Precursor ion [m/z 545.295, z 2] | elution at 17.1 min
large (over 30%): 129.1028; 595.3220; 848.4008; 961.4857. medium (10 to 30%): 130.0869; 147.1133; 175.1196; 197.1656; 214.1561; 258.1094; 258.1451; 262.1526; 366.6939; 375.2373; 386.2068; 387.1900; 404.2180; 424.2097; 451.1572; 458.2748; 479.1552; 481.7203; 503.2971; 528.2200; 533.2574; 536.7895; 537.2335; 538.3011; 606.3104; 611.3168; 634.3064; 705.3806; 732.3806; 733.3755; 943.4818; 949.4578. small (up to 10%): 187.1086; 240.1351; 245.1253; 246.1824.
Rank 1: KLN[Deamidated]VTEQEK (99%)
Chemical formula: C46H80N12O18; Matched intensity: 45%; Backbone bonds with an ion: 7 of 8; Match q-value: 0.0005; Protein's organism: Homo sapiens; Neutral mass: 1088.575 Da
Peak labels:
129.1028 y_1-H2O
130.0869 y_1-NH3
147.1133 y_1
258.1451 y_2-H2O
386.2068 y_3-H2O
387.1900 y_3-NH3
404.2180 y_3
533.2574 y_4
634.3064 y_5
733.3755 y_6
848.4008 y_7
943.4818 b_8
961.4857 y_8

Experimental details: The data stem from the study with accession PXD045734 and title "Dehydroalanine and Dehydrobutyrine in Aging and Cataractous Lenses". The biological source of the sample is Homo sapiens. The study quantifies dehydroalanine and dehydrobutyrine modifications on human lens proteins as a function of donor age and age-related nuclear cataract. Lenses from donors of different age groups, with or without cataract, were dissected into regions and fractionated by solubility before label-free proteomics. Conditions of this sample: material: lens fiber cells; extract: urea-insoluble fraction. Digestion protease: trypsin. Acquisition details: instrument Q Exactive, fragmentation HCD.